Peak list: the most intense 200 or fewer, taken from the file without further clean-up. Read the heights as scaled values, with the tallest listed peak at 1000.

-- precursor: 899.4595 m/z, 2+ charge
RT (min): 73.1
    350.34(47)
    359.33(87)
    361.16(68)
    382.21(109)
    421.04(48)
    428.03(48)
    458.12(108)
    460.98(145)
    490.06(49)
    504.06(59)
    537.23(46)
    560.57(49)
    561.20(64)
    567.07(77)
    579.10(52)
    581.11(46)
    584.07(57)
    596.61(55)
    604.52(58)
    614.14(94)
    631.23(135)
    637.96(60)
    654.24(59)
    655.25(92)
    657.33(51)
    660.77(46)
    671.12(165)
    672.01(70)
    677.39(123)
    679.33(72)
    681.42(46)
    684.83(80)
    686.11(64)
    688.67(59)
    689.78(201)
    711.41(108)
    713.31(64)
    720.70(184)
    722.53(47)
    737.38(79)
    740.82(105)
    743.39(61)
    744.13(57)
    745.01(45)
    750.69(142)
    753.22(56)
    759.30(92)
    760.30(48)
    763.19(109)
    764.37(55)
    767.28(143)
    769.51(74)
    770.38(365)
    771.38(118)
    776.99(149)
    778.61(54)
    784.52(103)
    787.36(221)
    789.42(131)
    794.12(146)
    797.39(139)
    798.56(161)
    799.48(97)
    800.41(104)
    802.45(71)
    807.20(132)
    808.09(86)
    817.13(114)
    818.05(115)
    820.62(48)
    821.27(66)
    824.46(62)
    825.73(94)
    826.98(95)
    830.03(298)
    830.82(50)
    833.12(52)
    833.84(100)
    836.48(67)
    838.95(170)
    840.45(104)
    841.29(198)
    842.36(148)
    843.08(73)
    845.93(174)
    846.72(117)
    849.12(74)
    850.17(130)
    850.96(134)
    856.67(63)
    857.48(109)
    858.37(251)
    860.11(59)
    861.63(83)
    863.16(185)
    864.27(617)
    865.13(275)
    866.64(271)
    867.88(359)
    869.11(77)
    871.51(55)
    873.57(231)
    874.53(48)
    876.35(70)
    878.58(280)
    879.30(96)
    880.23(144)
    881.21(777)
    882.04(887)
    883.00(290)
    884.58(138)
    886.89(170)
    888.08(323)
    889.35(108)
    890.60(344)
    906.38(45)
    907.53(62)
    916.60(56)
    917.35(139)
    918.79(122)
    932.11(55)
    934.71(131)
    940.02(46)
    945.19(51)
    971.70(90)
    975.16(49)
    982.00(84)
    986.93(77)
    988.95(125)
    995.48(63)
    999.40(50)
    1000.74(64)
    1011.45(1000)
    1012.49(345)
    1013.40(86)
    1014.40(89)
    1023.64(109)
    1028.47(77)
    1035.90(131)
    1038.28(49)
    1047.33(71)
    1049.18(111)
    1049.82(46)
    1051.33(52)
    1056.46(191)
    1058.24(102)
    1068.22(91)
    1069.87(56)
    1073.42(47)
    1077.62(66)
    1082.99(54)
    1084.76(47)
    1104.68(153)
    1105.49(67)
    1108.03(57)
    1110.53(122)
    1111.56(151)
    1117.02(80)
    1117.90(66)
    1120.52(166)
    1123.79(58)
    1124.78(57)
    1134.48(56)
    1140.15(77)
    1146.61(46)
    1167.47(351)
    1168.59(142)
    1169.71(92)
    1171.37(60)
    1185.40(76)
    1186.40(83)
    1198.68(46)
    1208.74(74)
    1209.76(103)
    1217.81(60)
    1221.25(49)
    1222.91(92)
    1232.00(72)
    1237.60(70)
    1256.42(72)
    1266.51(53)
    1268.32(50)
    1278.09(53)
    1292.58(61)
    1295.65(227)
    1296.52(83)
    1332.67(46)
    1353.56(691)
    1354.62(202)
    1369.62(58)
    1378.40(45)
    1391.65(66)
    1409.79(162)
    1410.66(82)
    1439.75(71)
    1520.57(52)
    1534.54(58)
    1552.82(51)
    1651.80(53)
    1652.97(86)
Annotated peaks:
359.33 y3
561.20 y5
864.27 y8
1011.45 y9
1110.53 y10
1167.47 y11
1295.65 y12
1409.79 y13
631.23 b6
787.36 b8
1237.60 b12
1439.75 b14
1552.82 b15
1651.80 b16
1391.65 y13-H2O
917.35 b9-NH3
361.16 a4
890.60 p-H2O^2
865.13 y8 M+1
1012.49 y9 M+1
1168.59 y11 M+1
1296.52 y12 M+1
1410.66 y13 M+1
Match: ALGFNQGVFTSDMALVK
Posterior probability: 99%
Alternative assignments: n/a
PTMs: none
Error: -4.8 ppm
Explained intensity: 20%
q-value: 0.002
Order taken from the database: A1-F4, T10-D12, M13-A14

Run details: Digestion enzyme: trypsin. Peptide fragmentation: CID. Low-resolution MS/MS; allow 0.5 m/z on fragment masses.